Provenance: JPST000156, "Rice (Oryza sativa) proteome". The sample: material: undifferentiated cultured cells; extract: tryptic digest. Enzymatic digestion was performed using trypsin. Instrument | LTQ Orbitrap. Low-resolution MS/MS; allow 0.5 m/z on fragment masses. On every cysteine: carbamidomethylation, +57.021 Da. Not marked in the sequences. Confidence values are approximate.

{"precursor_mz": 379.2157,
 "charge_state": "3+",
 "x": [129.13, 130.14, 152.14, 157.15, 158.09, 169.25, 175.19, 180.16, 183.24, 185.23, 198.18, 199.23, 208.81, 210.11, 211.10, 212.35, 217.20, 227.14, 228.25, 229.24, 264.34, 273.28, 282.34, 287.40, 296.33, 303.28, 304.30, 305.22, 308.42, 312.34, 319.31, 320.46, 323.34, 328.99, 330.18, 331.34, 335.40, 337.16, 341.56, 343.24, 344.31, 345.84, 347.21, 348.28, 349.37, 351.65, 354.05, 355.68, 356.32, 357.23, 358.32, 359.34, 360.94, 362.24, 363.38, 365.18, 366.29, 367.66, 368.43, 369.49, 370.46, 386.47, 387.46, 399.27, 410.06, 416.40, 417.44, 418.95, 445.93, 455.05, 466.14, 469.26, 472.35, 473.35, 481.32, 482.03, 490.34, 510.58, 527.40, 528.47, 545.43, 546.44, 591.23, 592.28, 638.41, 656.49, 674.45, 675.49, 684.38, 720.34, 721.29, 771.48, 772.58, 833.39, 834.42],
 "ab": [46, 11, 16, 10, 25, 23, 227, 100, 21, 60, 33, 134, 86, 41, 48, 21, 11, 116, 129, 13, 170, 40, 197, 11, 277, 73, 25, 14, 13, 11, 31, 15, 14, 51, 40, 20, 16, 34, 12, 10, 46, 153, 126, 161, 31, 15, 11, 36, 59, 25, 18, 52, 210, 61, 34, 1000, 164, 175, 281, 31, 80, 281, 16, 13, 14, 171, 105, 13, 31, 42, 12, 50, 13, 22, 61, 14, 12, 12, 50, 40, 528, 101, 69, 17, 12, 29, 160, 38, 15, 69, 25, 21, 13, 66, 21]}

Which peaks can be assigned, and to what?
365.18  b3
545.43  y4
386.47  y6²⁺
296.33  b5²⁺
175.19  y1
360.94  b6²⁺
416.40  y3
264.34  y4-H2O²⁺
366.29  b3 isotope
348.28  b3-NH3
674.45  y5
228.25  b2
347.21  b3-H2O
546.44  y4 isotope
208.81  y3²⁺
303.28  y2
720.34  b6
833.39  b7
481.32  b8²⁺
527.40  y4-H2O
273.28  y4²⁺
675.49  y5 isotope
721.29  b6 isotope
771.48  y6
834.42  b7 isotope
772.58  y6 isotope

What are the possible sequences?
#1 ARHPEELKR: high

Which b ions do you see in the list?
b2, b3, b5, b6, b7 and b8.

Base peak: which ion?
m/z 365.18: b3, the first 3 residues (ARH), charge 1+.

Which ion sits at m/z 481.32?
The ion at m/z 481.32 is b8²⁺, corresponding to the first 8 residues (ARHPEELK), charge 2+.

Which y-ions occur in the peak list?
y1, y2, y3, y4, y5 and y6.